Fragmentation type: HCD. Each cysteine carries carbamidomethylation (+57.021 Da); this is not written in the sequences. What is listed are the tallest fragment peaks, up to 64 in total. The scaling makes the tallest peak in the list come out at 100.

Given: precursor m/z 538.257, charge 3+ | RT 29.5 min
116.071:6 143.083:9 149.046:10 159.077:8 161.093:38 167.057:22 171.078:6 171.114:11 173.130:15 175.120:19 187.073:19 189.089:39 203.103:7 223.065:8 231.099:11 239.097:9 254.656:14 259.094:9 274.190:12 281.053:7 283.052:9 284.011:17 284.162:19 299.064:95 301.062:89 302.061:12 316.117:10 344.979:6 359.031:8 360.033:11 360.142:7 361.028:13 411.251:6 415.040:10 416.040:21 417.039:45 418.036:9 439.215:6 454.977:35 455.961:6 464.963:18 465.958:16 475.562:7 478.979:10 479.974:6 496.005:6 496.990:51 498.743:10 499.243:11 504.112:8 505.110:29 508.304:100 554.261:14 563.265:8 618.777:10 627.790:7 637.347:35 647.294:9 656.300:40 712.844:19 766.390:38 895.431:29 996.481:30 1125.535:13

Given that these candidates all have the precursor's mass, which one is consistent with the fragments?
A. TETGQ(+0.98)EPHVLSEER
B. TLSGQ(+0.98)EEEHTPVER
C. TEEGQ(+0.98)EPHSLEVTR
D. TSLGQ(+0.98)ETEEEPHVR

D. b and y ions matched: 2 for A, 7 for B, 3 for C and 16 for D.

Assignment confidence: confident
Interpreted peaks: {"159.077": "int GQ(+0.98)-CO", "161.093": "a2", "171.078": "b2-H2O", "171.114": "int LG", "175.120": "y1", "187.073": "int GQ(+0.98)", "189.089": "b2", "203.103": "int ET-CO", "231.099": "int ET", "254.656": "y4++", "259.094": "int Q(+0.98)E", "274.190": "y2", "284.162": "b3-H2O", "316.117": "int GQ(+0.98)E", "360.142": "int Q(+0.98)ET", "411.251": "y3", "439.215": "y7-H2O++", "475.562": "y12+++", "498.743": "y8++", "499.243": "y8++ isotope", "508.304": "y4", "554.261": "y9-H2O++", "563.265": "y9++", "618.777": "y10-H2O++", "627.790": "y10++", "637.347": "y5", "647.294": "y11-H2O++", "656.300": "y11++", "712.844": "y12++", "766.390": "y6", "895.431": "y7", "996.481": "y8", "1125.535": "y9"}